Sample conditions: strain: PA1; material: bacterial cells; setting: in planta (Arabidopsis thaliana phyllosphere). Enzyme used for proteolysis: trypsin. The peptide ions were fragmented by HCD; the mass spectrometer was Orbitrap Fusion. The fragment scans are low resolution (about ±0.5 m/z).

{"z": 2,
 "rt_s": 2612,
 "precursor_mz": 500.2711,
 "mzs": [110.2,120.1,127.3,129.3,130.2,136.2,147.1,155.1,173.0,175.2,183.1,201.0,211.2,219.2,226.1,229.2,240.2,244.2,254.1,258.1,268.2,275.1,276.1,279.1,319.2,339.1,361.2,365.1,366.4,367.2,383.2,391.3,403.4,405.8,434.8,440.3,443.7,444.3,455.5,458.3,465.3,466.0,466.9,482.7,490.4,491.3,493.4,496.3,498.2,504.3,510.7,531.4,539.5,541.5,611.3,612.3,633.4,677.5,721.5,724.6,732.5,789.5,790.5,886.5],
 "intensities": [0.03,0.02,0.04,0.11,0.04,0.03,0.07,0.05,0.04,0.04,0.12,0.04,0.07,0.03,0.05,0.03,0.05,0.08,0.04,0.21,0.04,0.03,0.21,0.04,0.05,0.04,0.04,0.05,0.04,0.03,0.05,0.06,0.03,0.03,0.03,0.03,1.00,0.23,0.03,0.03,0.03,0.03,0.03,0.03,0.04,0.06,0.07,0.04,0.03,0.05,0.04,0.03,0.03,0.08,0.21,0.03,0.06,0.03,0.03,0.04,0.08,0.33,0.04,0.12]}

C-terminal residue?
Lysine, i.e. K.

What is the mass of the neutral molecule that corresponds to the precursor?
Take the m/z, subtract 1.00728, multiply what remains by 2, and you get 998.528 Da.

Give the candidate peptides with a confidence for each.
  LPGVEIDEK [near certain, 99%]

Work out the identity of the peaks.
129.3 [y1-H2O] | 147.1 [y1] | 183.1 [a2] | 211.2 [b2] | 240.2 [a3] | 268.2 [b3] | 276.1 [y2] | 391.3 [y3] | 443.7 [y8(2+)] | 496.3 [b5] | 504.3 [y4] | 633.4 [y5] | 724.6 [b7] | 732.5 [y6] | 789.5 [y7] | 790.5 [y7 M+1] | 886.5 [y8]

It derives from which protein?
Dihydrolipoyl dehydrogenase (KEC54_09445, A0AAX3WJM0), residues 150 to 158; it is shared, with other genes numbering 3.